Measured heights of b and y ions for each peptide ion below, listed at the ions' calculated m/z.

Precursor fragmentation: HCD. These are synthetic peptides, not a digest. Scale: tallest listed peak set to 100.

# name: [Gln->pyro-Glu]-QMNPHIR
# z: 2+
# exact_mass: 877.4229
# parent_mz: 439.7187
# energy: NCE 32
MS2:
	175.119 44.0 y1
	243.080 12.0 b2
	261.661 96.0 y4²⁺
	288.203 47.0 y2
	318.682 9.0 y5²⁺
	357.123 24.0 b3
	425.262 36.0 y3
	454.175 3.0 b4
	522.315 100.0 y4
	591.234 12.0 b5
	636.358 18.0 y5

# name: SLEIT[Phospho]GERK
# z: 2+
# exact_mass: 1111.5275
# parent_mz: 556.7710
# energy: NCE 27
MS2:
	147.113 9.0 y1
	201.123 100.0 b2
	303.214 20.0 y2
	330.166 90.0 b3
	392.192 7.0 y6²⁺
	432.257 4.0 y3
	443.250 13.0 b4
	456.713 25.0 y7²⁺
	489.278 77.0 y4
	513.255 22.0 y8²⁺
	670.292 41.0 y5
	783.376 38.0 y6
	810.328 4.0 b7
	912.419 57.0 y7
	966.429 7.0 b8

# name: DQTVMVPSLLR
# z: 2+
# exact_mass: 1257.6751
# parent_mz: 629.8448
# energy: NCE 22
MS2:
	175.119 5.0 y1
	244.093 39.0 b2
	288.203 4.0 y2
	345.140 25.0 b3
	444.209 17.0 b4
	575.249 11.0 b5
	585.372 76.0 y5
	674.318 19.0 b6
	684.440 35.0 y6
	815.481 100.0 y7
	914.549 26.0 y8
	1015.597 36.0 y9

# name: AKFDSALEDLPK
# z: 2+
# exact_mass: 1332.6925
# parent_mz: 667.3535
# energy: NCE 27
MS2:
	147.113 2.0 y1
	200.139 52.0 b2
	244.166 41.0 y2
	347.208 16.0 b3
	357.250 18.0 y3
	462.235 15.0 b4
	472.277 8.0 y4
	549.267 5.0 b5
	601.319 10.0 y5
	620.304 6.0 b6
	631.835 30.0 y11²⁺
	714.403 13.0 y6
	733.388 3.0 b7
	785.440 11.0 y7
	862.430 3.0 b8
	872.472 27.0 y8
	977.457 15.0 b9
	987.499 44.0 y9
	1090.542 16.0 b10
	1134.568 100.0 y10

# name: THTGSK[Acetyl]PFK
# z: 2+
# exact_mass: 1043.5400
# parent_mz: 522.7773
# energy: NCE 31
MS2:
	147.113 12.0 y1
	239.114 100.0 b2
	294.181 5.0 y2
	327.664 2.0 b6²⁺
	340.162 12.0 b3
	376.190 1.0 b7²⁺
	391.234 44.0 y3
	472.253 27.0 y8²⁺
	561.340 4.0 y4
	648.372 3.0 y5
	654.321 11.0 b6
	705.393 34.0 y6
	806.441 98.0 y7
	898.442 4.0 b8

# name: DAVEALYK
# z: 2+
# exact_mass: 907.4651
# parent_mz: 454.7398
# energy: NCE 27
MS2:
	147.113 9.0 y1
	187.071 56.0 b2
	286.140 9.0 b3
	310.176 26.0 y2
	361.708 14.0 y6²⁺
	415.182 1.0 b4
	423.260 11.0 y3
	486.219 2.0 b5
	494.297 35.0 y4
	623.340 100.0 y5
	722.408 95.0 y6
	793.445 3.0 y7

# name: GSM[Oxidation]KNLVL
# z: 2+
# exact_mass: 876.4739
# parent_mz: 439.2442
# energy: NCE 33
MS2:
	132.102 57.0 y1
	145.061 9.0 b2
	231.170 12.0 y2
	267.621 3.0 b5²⁺
	292.096 9.0 b3
	324.163 9.0 b6²⁺
	420.191 19.0 b4
	534.234 44.0 b5
	586.392 3.0 y5
	647.318 100.0 b6
	733.428 2.0 y6
	746.387 8.0 b7

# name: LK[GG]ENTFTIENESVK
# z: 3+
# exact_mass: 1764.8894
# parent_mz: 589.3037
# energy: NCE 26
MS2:
	147.113 9.0 y1
	246.181 3.0 y2
	333.213 8.0 y3
	350.685 8.0 b5²⁺
	356.229 8.0 b2
	409.716 15.0 y7²⁺
	424.219 4.0 b6²⁺
	460.240 12.0 y8²⁺
	462.256 4.0 y4
	474.743 24.0 b7²⁺
	485.272 4.0 b3
	533.774 6.0 y9²⁺
	576.299 33.0 y5
	599.315 8.0 b4
	700.362 68.0 b5
	705.341 100.0 y6
	818.425 64.0 y7
	847.431 22.0 b6
	919.473 96.0 y8
	948.479 18.0 b7
	1061.563 2.0 b8
	1066.542 5.0 y9

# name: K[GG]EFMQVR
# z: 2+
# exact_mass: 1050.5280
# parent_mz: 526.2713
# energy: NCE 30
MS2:
	175.119 24.0 y1
	274.187 11.0 y2
	372.188 14.0 b2
	402.246 12.0 y3
	519.256 8.0 b3
	533.286 26.0 y4
	650.297 2.0 b4
	680.355 100.0 y5
	778.355 3.0 b5
	809.397 38.0 y6
	877.424 3.0 b6

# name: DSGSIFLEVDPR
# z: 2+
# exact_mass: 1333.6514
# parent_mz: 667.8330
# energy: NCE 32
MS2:
	175.119 4.0 y1
	203.066 6.0 b2
	260.088 3.0 b3
	272.172 100.0 y2
	347.120 10.0 b4
	387.199 2.0 y3
	460.204 3.0 b5
	486.267 3.0 y4
	607.272 2.0 b6
	615.310 11.0 y5
	728.394 16.0 y6
	875.462 37.0 y7
	988.546 8.0 y8
	1075.578 2.0 y9
	1132.600 3.0 y10

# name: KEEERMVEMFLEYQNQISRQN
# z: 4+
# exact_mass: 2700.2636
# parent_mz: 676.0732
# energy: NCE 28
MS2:
	133.061 22.0 y1
	261.119 4.0 y2
	309.172 5.0 y5²⁺
	417.220 8.0 y3
	430.223 3.0 y7²⁺
	494.252 2.0 y8²⁺
	504.252 67.0 y4
	516.245 5.0 b8²⁺
	575.784 2.0 y9²⁺
	581.765 16.0 b9²⁺
	617.337 49.0 y5
	652.966 4.0 b15³⁺
	655.299 41.0 b10²⁺
	672.331 3.0 b5
	695.652 8.0 b16³⁺
	711.841 37.0 b11²⁺
	745.395 15.0 y6
	776.363 100.0 b12²⁺
	857.894 23.0 b13²⁺
	858.397 16.0 y20³⁺
	859.438 22.0 y7
	902.440 4.0 b7
	921.924 15.0 b14²⁺
	978.945 7.0 b15²⁺
	987.497 5.0 y8
	1042.974 7.0 b16²⁺

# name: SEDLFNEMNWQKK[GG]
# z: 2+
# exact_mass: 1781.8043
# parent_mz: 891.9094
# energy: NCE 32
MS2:
	217.082 21.0 b2
	261.156 30.0 y1
	332.109 100.0 b3
	389.251 52.0 y2
	445.193 22.0 b4
	517.309 22.0 y3
	703.389 18.0 y4
	817.432 23.0 y5
	948.472 20.0 y6
	1077.515 11.0 y7
	1191.557 37.0 y8
	1338.626 32.0 y9

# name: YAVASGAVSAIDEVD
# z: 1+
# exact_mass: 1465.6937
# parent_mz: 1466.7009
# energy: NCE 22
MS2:
	620.304 20.0 b7
	719.372 84.0 b8
	806.404 17.0 b9
	877.441 53.0 b10
	990.525 92.0 b11
	1062.495 15.0 y11
	1105.552 24.0 b12
	1133.532 19.0 y12
	1234.595 63.0 b13
	1333.663 100.0 b14